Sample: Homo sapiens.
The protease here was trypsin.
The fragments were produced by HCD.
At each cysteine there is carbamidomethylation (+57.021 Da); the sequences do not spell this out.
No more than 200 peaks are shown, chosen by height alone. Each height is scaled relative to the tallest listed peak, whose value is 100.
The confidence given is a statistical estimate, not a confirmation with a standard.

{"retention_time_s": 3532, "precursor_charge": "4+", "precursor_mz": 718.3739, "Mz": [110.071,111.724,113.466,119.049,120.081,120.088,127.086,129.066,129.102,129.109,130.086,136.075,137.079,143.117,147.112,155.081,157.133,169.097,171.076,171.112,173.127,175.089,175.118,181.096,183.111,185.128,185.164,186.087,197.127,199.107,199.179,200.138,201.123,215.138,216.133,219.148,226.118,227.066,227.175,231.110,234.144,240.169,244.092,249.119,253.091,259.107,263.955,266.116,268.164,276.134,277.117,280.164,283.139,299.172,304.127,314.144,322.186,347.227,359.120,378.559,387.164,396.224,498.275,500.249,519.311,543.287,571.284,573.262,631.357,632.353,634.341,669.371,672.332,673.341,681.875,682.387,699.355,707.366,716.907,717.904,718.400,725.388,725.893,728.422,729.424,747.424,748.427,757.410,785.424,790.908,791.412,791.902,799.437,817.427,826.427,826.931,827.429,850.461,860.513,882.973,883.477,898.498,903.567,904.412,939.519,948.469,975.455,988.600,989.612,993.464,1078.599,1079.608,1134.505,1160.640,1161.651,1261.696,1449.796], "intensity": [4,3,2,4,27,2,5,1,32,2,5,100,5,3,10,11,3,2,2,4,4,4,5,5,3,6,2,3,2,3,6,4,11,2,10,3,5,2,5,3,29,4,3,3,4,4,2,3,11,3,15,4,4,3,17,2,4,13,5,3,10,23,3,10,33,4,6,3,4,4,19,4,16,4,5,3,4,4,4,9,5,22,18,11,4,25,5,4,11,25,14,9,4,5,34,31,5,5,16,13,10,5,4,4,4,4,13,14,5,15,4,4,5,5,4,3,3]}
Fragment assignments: 147.112 -> y1, 234.144 -> y2, 347.227 -> y3, 519.311 -> y5, 634.341 -> y6, 747.424 -> y7, 860.513 -> y8, 988.600 -> y9, 1160.640 -> y11, 1261.696 -> y12, 631.357 -> y12²⁺, 681.875 -> y13²⁺, 1449.796 -> y14, 725.388 -> y14²⁺, 790.908 -> y15²⁺, 826.427 -> y16²⁺, 882.973 -> y17²⁺, 939.519 -> y18²⁺, 850.461 -> y24³⁺, 993.464 -> b9, 129.102 -> y1-H2O, 130.086 -> y1-NH3, 216.133 -> y2-H2O, 201.123 -> y4-NH3²⁺, 817.427 -> y16-H2O²⁺, 304.127 -> b3-H2O, 571.284 -> b6-H2O, 699.355 -> b7-H2O, 975.455 -> b9-H2O, 127.086 -> internal PG-CO, 143.117 -> internal GL-CO, 155.081 -> internal PG, 157.133 -> internal IA-CO, 171.112 -> internal GL, 185.128 -> internal IA, 199.179 -> internal II-CO, 227.175 -> internal II, 259.107 -> internal FE-H2O, 268.164 -> internal PGL, 276.134 -> internal QF, 277.117 -> internal FE, 299.172 -> internal GLQ, 396.224 -> internal PGLQ, 543.287 -> internal PGLQF, 672.332 -> internal PGLQFE, 120.081 -> F immonium, 136.075 -> Y immonium, 137.079 -> Y immonium M+1, 673.341 -> internal PGLQFE M+1, 725.893 -> y14²⁺ M+1, 748.427 -> y7 M+1, 791.412 -> y15²⁺ M+1, 826.931 -> y16²⁺ M+1, 827.429 -> y16²⁺ M+2, 883.477 -> y17²⁺ M+1, 989.612 -> y9 M+1, 1161.651 -> y11 M+1
Best hit: ASYPGLQFEIIAMSTTGDKILDTALSK [0.99]
PTMs: none; Formula: C128H208N30O42S; Error: -4.1 ppm; Organism: Homo sapiens; Residues whose order the peaks leave open: A1-Y3, P4-E9, G17-D18, T23-A24